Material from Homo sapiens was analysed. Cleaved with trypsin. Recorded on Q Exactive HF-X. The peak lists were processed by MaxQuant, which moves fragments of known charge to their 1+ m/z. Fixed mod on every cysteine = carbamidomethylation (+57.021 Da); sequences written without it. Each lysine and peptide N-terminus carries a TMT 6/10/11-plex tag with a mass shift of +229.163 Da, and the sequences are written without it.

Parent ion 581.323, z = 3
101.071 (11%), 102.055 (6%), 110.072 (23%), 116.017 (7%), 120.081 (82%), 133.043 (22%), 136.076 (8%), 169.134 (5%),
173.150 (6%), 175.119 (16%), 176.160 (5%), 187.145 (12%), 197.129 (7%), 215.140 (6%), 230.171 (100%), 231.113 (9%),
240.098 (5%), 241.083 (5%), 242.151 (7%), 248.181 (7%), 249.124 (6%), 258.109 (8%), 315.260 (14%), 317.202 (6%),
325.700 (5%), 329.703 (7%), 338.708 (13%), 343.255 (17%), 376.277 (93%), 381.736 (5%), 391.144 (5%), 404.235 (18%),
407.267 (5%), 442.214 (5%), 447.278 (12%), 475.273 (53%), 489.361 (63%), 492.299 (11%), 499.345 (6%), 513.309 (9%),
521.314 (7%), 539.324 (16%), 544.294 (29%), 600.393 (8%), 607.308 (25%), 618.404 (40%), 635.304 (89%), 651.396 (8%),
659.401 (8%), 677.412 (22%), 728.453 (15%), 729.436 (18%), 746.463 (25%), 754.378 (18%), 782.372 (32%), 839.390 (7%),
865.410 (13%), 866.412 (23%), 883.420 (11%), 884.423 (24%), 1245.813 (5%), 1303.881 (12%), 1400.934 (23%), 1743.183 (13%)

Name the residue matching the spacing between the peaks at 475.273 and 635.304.
Measured gap 160.031 versus residue mass 160.031: a match to cysteine (C) with carbamidomethylation.

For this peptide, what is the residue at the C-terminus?
Lysine, symbol K.

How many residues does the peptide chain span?
Length: 11 residues.

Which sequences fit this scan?
SSACFTLQELK 0.99

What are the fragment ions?
376.277 = y1+ +K, 489.361 = y2+ +L, 618.404 = y3+ +E, 746.463 = y4+ +Q, 317.202 = b1+ +S, 404.235 = b2+ +S, 475.273 = b3+ +A, 635.304 = b4+ +C, 782.372 = b5+ +F, 883.420 = b6+ +T, 600.393 = y3-H2O+, 728.453 = y4-H2O+, 729.436 = y4-NH3+, 865.410 = b6-H2O+, 447.278 = a3+, 607.308 = a4+, 754.378 = a5+, 187.145 = internal TL-CO, 197.129 = internal TL-H2O, 215.140 = internal TL, 231.113 = internal FT-H2O, 240.098 = internal QE-H2O, 242.151 = internal LQ, 249.124 = internal FT, 258.109 = internal QE, 101.071 = immonium Q, 102.055 = immonium E, 120.081 = immonium F, 133.043 = immonium C(cam), 230.171 = whole tag

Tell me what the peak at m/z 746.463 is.
m/z 746.463 is identified as y4+, representing the last 4 residues (QELK), charge 1+.

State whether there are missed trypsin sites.
Count: 0.

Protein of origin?
Ran GTPase-activating protein 1 (RANGAP1, P46060), residues 138 to 148.